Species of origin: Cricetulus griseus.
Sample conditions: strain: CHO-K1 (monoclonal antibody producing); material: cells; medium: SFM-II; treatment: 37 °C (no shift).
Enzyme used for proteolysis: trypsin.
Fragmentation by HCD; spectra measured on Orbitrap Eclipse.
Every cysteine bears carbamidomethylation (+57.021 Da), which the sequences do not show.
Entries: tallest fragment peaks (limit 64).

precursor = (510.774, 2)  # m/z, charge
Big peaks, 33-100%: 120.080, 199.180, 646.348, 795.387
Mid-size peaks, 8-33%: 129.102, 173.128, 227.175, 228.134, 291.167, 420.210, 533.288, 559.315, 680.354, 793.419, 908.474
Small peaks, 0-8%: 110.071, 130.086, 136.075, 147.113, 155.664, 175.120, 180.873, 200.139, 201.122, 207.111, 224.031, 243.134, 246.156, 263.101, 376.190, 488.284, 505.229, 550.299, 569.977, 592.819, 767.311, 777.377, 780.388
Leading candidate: GGLFSALEAR [99%]
Formula: C45H73N13O14
Calculated monoisotopic mass: 1019.5400 Da
Matched intensity: 26%
Ion assignments: y1 (175.120), y2 (246.156), y4 (488.284), y5 (559.315), y7 (793.419), b3 (228.134), b7 (646.348), a3 (200.139), imm(F) (120.080)
Likely co-fragmented peptide: LIDFLESGK (2+, m/z 511.28): y1 (147.113), b2 (227.175), y3 (291.167), y4 (420.210), y7 (795.387), y8 (908.474)